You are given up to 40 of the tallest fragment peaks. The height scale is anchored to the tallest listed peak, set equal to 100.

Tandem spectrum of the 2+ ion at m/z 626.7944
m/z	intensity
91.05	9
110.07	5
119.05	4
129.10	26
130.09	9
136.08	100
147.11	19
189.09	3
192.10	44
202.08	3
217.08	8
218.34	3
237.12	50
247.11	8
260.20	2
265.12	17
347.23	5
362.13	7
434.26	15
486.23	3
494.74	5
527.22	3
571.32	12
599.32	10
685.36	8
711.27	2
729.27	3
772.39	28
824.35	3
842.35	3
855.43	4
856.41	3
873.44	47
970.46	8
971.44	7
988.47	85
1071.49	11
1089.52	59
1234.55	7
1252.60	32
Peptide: YTDTSNHSSLK (prob. 0.99)
Chemical formula: C52H81N15O21 | Precursor error: +0.9 ppm | Explained intensity: 79% | Protein: ARF GTPase-activating protein GIT2 (GIT2, Q14161) | Protein positions: 492-502 | Species: Homo sapiens
Labelled peaks:
91.05	9	?
110.07	5	imm(H)
119.05	4	?
129.10	26	y1-H2O
130.09	9	y1-NH3
136.08	100	imm(Y)
147.11	19	y1
189.09	3	internal TS
192.10	44	?
202.08	3	?
217.08	8	internal TD
218.34	3	?
237.12	50	a2
247.11	8	b2-H2O
260.20	2	y2
265.12	17	b2
347.23	5	y3
362.13	7	b3-H2O
434.26	15	y4
486.23	3	?
494.74	5	y9^2+
527.22	3	?
571.32	12	y5
599.32	10	?
685.36	8	y6
711.27	2	?
729.27	3	?
772.39	28	y7
824.35	3	?
842.35	3	?
855.43	4	y8-H2O
856.41	3	y8-NH3
873.44	47	y8
970.46	8	y9-H2O
971.44	7	y9-NH3
988.47	85	y9
1071.49	11	?
1089.52	59	y10
1234.55	7	?
1252.60	32	?

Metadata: The sample was obtained from Homo sapiens. Recorded for this sample: extract: MHC class I immunoprecipitated peptides. These peptides were analyzed without prior protease digestion. Data were collected on orbitrap.